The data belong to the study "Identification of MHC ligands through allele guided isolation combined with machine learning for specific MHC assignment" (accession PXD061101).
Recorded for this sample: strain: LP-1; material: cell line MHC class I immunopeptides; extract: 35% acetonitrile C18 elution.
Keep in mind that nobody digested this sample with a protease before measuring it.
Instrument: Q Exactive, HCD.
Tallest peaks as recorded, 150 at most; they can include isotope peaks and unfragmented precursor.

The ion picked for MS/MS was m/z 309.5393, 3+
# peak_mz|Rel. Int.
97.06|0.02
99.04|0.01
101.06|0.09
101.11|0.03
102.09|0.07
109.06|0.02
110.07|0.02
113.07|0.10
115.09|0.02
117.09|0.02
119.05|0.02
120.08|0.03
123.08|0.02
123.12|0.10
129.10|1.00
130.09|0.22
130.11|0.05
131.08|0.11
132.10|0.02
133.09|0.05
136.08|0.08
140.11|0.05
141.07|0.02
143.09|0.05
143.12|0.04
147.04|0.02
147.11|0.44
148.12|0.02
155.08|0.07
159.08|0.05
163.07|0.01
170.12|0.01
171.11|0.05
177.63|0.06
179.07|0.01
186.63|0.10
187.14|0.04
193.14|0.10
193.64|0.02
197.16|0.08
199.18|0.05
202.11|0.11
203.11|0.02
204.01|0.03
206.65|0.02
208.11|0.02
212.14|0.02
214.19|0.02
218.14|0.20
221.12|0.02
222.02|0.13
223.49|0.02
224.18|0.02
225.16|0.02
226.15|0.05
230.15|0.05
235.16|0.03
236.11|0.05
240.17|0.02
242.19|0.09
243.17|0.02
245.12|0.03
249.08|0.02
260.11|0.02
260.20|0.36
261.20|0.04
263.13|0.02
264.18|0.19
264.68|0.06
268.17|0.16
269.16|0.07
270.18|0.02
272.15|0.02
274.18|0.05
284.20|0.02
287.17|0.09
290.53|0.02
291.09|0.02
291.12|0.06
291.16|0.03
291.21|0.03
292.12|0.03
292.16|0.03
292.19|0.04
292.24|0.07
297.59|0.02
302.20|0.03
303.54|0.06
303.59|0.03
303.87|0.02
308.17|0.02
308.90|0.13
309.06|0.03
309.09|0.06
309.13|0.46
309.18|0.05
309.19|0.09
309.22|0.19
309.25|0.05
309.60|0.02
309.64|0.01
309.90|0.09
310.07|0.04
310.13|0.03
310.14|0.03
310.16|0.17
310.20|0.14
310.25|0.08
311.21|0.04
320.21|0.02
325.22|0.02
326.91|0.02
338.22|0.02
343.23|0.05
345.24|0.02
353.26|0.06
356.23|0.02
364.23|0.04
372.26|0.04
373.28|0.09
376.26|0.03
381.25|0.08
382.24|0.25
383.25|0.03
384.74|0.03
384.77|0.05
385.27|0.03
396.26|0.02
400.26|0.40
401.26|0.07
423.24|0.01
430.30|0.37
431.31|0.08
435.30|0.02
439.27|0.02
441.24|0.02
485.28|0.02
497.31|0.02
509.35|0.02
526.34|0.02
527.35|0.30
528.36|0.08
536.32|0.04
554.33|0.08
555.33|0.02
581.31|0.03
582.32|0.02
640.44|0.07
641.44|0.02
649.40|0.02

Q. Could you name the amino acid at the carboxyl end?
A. Lysine, written K.

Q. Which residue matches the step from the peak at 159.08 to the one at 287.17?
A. For a gap of 128.09, the match is lysine (K), with residue mass 128.09.

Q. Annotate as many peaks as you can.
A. 147.11 y1 +K; 260.20 y2 +L; 373.28 y3 +L; 187.14 y3^2; 430.30 y4 +G; 527.35 y5 +P; 264.18 y5^2; 640.44 y6 +L; 384.77 y7^2 +K; 435.30 y8^2 +T; 290.53 y8^3; 159.08 b2 +GT; 287.17 b3 +K; 400.26 b4 +L; 497.31 b5 +P; 554.33 b6 +G; 129.10 y1-18; 130.09 y1-17; 242.19 y2-18; 243.17 y2-17; 376.26 y7-17^2; 141.07 b2-18; 269.16 b3-18; 382.24 b4-18; 536.32 b6-18; 649.40 b7-18; 131.08 a2; 372.26 a4; 526.34 a6; 303.54 p-18^3; 143.12 GL-28 internal; 155.08 PG internal; 171.11 GL internal; 212.14 TK-18 internal; 230.15 TK internal; 268.17 LPG internal; 325.22 TKL-18 internal; 343.23 TKL internal; 381.25 LPGL internal; 396.26 KLPG internal; 101.11 Imm-K; 130.11 y1-18 M+1; 148.12 y1 M+1; 261.20 y2 M+1; 264.68 y5^2 M+1; 303.87 p-18^3 M+1; 383.25 b4-18 M+1; 385.27 y7^2 M+1; 401.26 b4 M+1; 431.31 y4 M+1; 528.36 y5 M+1; 555.33 b6 M+1; 641.44 y6 M+1

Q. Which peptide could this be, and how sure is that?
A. GTKLPGLLK - confident